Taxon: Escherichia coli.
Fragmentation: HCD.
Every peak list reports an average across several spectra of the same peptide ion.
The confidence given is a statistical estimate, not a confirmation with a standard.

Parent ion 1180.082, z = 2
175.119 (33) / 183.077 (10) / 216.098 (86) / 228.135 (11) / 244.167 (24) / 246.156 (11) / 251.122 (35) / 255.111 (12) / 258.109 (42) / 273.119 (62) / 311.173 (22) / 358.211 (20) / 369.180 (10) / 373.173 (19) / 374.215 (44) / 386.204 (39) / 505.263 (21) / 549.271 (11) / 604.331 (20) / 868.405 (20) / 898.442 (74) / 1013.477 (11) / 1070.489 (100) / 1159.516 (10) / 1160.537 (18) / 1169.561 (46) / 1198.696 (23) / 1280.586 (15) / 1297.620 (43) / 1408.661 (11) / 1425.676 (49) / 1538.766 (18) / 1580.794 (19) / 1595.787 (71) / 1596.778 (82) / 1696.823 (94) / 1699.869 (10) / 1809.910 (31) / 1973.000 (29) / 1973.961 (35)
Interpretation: N(deam)TGIYLTGLQQVGDFTFEGAAR, secure, 98%
Modifications: deamidation on N1
Backbone bonds with an ion: 14 of 21
Protein match: Vitamin B12 transporter BtuB (btuB, P06129)
Organism: Escherichia coli
Order taken from the database: N1-I4, F15-E18, G19-A20
Matched peaks: y1 175.119 | y2 246.156 | y4 374.215 | y8 898.442 | y9 1013.477 | y10 1070.489 | y11 1169.561 | y12 1297.620 | y13 1425.676 | y14 1538.766 | y15 1595.787 | y16 1696.823 | y17 1809.910 | y18 1973.000 | y12-17 1280.586 | y13-17 1408.661 | b4-18 369.180 | internal QV 228.135 | internal EGA 258.109 | y15 M+1 1596.778